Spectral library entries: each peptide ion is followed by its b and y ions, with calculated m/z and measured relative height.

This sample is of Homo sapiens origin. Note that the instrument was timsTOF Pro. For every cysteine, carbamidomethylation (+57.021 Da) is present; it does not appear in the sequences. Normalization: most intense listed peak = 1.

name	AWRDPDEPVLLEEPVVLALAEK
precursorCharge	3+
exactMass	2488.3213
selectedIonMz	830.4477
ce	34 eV
Mass	INTENSITY	Ion
414.225	0.255	b(3)
470.297	0.247	y(9)^2
484.217	0.437	b(8)^2
531.314	0.117	y(5)
590.293	0.472	b(10)^2
644.398	0.225	y(6)
646.835	1.000	b(11)^2
711.357	0.550	b(12)^2
712.424	0.545	y(13)^2
741.331	0.251	b(6)
743.466	0.364	y(7)
775.878	0.520	b(13)^2
824.404	0.398	b(14)^2
870.374	0.351	b(7)
923.473	0.442	b(16)^2
939.587	0.532	y(9)
967.427	0.251	b(8)
1066.495	0.242	b(9)
1068.630	0.216	y(10)
1179.579	0.303	b(10)
1197.672	0.143	y(11)
1292.663	0.320	b(11)
1550.749	0.177	b(13)

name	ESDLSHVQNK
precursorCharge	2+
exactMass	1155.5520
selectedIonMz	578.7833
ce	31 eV
Mass	INTENSITY	Ion
332.109	0.586	b(3)
389.214	0.459	y(3)
445.193	0.692	b(4)
488.283	1.000	y(4)
625.342	0.692	y(5)
669.284	0.729	b(6)
712.374	0.790	y(6)
825.458	0.158	y(7)
896.411	0.481	b(8)
940.485	0.564	y(8)

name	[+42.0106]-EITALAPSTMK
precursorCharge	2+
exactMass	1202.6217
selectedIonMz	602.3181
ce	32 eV
Mass	INTENSITY	Ion
278.153	0.384	y(2)
285.145	0.476	b(2)
379.201	0.481	y(3)
386.192	0.524	b(3)
563.286	0.476	y(5)
634.323	1.000	y(6)
747.407	0.330	y(7)
818.444	0.411	y(8)
919.492	0.497	y(9)
926.483	0.249	b(9)
1032.576	0.341	y(10)

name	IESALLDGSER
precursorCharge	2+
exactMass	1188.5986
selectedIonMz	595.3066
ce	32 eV
Mass	INTENSITY	Ion
243.134	0.492	b(2)
401.203	0.436	b(4)
448.215	0.708	y(4)
563.242	0.488	y(5)
676.326	0.624	y(6)
789.410	0.404	y(7)
860.447	0.300	y(8)
947.479	1.000	y(9)
1076.522	0.332	y(10)

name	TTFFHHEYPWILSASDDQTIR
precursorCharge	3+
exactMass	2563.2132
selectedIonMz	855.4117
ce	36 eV
Mass	INTENSITY	Ion
389.251	0.033	y(3)
496.736	0.493	y(9)^2
517.309	0.283	y(4)
532.235	0.402	b(8)^2
553.278	0.515	y(10)^2
580.762	0.446	b(9)^2
632.336	0.323	y(5)
634.298	0.380	b(5)
673.801	1.000	b(10)^2
730.343	0.594	b(11)^2
747.363	0.217	y(6)
751.386	0.486	y(13)^2
771.357	0.293	b(6)
786.885	0.312	b(12)^2
830.401	0.442	b(13)^2
834.395	0.659	y(7)
865.920	0.319	b(14)^2
897.439	0.188	y(15)^2
900.400	0.214	b(7)
905.432	0.435	y(8)
909.436	0.377	b(15)^2
992.464	0.663	y(9)
1063.463	0.235	b(8)
1088.492	0.243	b(18)^2
1105.548	0.257	y(10)
1108.032	0.435	y(18)^2
1181.566	0.149	y(19)^2
1218.632	0.239	y(11)
1346.595	0.268	b(10)
1459.679	0.069	b(11)
1501.765	0.098	y(13)

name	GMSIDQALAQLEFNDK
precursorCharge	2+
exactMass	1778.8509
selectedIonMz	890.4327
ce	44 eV
Mass	INTENSITY	Ion
276.101	0.529	b(3)
376.183	0.688	y(3)
504.212	0.349	b(5)
523.251	0.381	y(4)
632.271	0.545	b(6)
652.294	1.000	y(5)
703.308	0.354	b(7)
765.378	0.418	y(6)
816.392	0.275	b(8)
887.429	0.354	b(9)
893.436	0.206	y(7)
964.473	0.614	y(8)
1077.557	0.386	y(9)
1128.572	0.259	b(11)
1148.595	0.402	y(10)
1276.653	0.286	y(11)
1391.680	0.265	y(12)